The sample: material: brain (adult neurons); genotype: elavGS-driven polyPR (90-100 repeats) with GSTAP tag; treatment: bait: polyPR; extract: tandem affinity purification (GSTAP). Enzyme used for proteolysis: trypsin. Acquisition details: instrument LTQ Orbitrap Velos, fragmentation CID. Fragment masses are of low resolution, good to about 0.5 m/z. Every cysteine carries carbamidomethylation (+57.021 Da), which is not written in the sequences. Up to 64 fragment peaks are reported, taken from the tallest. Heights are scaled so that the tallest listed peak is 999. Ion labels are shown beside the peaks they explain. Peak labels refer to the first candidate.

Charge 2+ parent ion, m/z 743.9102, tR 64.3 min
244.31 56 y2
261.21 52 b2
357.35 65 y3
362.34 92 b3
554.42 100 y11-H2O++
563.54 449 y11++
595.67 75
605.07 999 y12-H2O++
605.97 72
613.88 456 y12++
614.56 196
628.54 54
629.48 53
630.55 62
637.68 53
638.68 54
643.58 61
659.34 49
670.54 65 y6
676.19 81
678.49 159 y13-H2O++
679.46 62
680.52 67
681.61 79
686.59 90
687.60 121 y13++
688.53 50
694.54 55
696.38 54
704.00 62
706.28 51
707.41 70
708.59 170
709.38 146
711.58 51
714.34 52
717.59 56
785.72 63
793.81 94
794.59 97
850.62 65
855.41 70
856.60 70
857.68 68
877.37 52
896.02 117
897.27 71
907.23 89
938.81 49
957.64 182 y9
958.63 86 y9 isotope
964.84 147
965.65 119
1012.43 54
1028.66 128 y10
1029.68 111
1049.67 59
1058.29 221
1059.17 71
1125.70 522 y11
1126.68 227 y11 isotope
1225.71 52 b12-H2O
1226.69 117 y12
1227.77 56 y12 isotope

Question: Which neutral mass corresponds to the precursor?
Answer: 1485.806 Da, calculated as (m/z − 1.00728) × 2.

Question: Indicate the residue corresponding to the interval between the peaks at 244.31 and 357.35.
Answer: The observed gap, 113.04, agrees with the residue mass of leucine or isoleucine (L/I), 113.08.

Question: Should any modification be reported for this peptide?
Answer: Nope.

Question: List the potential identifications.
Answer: IFTPATDAAEILPK
ID confidence: 99%